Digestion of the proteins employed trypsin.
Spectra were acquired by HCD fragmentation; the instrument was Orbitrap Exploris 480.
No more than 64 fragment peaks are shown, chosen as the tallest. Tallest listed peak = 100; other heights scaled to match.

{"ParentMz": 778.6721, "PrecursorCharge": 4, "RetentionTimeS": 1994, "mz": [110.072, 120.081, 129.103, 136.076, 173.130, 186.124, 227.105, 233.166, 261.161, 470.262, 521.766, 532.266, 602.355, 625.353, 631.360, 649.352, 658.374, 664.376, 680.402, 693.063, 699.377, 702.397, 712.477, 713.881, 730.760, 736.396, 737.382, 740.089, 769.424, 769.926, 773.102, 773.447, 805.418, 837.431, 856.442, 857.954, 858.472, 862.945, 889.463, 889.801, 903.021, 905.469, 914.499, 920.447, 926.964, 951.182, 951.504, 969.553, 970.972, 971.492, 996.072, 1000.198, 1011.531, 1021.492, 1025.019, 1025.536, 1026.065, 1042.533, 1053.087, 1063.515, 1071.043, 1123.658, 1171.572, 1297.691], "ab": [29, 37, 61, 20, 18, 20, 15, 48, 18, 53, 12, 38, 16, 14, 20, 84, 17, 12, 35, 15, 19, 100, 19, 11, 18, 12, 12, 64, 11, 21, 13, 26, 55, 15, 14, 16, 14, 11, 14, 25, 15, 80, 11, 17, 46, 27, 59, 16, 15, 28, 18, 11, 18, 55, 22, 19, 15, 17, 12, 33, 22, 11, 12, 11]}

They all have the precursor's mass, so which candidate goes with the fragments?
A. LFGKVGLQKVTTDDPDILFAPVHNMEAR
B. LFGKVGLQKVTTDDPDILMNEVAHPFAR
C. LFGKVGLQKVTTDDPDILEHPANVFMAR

C.

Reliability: probable
Ions assigned:
mz,ion
110.072,immonium H
120.081,immonium F
233.166,a2
261.161,b2
521.766,y9(2+)
699.377,y12(2+)
736.396,b20(3+)
737.382,y6
805.418,y14(2+)
837.431,y22(3+)
856.442,y23(3+)
857.954,b16(2+)
862.945,y15(2+)
889.463,y24(3+)
889.801,y24(3+) iso1
905.469,y8
914.499,b17(2+)
920.447,y16(2+)
951.182,y26(3+)
970.972,y17(2+)
1000.198,y27(3+)
1021.492,y18(2+)
1042.533,y9
1071.043,y19(2+)
1171.572,y10